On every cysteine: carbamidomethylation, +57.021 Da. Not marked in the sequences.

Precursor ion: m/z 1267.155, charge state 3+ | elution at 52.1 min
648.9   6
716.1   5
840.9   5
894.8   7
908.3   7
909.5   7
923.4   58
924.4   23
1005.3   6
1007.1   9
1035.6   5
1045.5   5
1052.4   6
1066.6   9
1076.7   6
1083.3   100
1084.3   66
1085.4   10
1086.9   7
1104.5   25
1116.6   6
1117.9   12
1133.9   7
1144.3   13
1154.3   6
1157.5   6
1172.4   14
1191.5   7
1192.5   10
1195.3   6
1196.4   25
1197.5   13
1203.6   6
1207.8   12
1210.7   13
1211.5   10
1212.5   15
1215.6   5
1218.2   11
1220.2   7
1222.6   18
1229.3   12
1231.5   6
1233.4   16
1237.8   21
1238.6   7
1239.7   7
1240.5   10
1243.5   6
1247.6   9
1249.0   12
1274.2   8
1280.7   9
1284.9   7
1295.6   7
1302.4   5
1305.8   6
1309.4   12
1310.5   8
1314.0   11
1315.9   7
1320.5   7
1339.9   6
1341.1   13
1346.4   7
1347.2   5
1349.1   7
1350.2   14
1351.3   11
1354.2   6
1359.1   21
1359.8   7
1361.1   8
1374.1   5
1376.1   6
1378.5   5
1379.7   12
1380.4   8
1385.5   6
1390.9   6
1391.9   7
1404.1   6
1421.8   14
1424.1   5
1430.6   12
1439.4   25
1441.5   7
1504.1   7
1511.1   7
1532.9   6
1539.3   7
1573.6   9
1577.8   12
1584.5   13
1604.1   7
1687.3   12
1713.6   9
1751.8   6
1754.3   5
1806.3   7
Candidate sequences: {"GRCVENECVCDEGFTGEDCSELICPNDCFDR": "90%"}
Formula: C149H227N45O60S6 | Calculated mass: 3798.4419 Da | Explained intensity: 38% | Cleavages seen: 9 of 30 | Protein's organism: Mus musculus | Neutral mass: 3798.443 Da
Fragment assignments: y8 1083.3, y8 isotope 1084.3, y7 923.4, b9 1104.5, b24++ 1439.4, y9 1196.4, y7 isotope 924.4, b23++ 1359.1, b23-H2O++ 1350.2, y9 isotope 1197.5, b11 1379.7, y10 1309.4, y18++ 1117.9, y28++ 1713.6, y10 isotope 1310.5, b8 1005.3

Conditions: Organism of origin: Mus musculus. Sample details: material: pulmonary artery smooth muscle cells; genotype: BMPR2 mutant, PERK conditional knockout; treatment: hypoxia. Digestion protease: trypsin. Spectra from Orbitrap Fusion ETD. Fragments were measured at unit resolution, so match them within 0.5 m/z.